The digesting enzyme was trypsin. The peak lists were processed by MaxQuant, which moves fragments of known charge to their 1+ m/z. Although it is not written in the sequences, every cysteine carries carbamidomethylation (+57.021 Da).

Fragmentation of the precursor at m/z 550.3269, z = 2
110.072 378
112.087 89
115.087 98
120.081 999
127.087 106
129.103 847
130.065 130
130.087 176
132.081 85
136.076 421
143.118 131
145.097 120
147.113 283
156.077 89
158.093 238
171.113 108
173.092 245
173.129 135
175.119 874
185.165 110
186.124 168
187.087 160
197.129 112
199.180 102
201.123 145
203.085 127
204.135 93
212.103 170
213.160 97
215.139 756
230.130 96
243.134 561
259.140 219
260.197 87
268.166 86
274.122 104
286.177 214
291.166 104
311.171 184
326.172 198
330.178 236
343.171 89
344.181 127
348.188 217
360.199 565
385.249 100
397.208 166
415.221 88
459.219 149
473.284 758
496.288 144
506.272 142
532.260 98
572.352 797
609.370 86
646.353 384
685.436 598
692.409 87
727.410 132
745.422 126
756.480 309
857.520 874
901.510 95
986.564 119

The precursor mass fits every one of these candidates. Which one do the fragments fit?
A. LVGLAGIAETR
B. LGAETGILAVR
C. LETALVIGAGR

Answer: C, LETALVIGAGR.

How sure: firm, 99%
Peak identities:
| m/z | ion |
|---|---|
| 112.087 | Imm-R-NH3 |
| 143.118 | internal IG-CO |
| 145.097 | internal TA-CO |
| 158.093 | y1-NH3 |
| 171.113 | internal IG |
| 173.092 | internal TA |
| 175.119 | y1 |
| 185.165 | internal LV-CO |
| 213.160 | internal LV |
| 215.139 | a2 |
| 243.134 | b2 |
| 268.166 | internal TAL-H2O |
| 286.177 | internal TAL |
| 326.172 | b3-H2O |
| 343.171 | y4-NH3 |
| 344.181 | b3 |
| 360.199 | y4 |
| 397.208 | b4-H2O |
| 415.221 | b4 |
| 473.284 | y5 |
| 572.352 | y6 |
| 685.436 | y7 |
| 756.480 | y8 |
| 857.520 | y9 |
| 986.564 | y10 |